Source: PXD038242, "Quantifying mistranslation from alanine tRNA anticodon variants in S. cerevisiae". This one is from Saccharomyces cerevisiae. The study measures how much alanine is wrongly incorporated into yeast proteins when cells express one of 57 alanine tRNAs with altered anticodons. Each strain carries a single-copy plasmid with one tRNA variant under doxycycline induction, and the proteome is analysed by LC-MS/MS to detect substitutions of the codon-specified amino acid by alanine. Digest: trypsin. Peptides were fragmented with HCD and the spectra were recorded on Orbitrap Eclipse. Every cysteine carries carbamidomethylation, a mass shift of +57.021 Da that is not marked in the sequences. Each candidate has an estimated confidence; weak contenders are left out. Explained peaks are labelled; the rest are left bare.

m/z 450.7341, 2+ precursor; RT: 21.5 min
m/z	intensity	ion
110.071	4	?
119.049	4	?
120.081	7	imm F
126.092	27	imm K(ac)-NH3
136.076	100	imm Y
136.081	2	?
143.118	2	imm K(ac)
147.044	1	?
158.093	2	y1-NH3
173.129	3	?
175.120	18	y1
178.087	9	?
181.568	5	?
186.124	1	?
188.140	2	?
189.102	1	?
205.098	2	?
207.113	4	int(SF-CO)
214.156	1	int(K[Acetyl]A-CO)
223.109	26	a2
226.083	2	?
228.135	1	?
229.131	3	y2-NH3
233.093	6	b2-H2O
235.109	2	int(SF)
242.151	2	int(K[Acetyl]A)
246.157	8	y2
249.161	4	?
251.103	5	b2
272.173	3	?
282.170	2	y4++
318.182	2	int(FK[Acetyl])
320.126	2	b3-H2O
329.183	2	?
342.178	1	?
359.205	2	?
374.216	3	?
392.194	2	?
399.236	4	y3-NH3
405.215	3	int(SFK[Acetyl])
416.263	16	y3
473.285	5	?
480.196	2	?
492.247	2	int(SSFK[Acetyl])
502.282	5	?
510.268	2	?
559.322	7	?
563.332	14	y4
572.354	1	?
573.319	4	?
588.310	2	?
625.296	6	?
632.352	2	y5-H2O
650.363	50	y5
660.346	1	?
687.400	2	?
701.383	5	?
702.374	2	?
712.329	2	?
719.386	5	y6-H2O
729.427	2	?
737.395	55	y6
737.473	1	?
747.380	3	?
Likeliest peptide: YSSFK[Acetyl]AR (very high)
Modified residues: acetylation on K5 | Formula: C41H61N11O12 | Calculated mass: 899.4501 Da | Error: +3.9 ppm | Share of listed intensity explained: 77% | Bond coverage: 6 of 6 | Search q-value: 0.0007 | Observed mass: 899.454 Da | Stretches of unproven order: none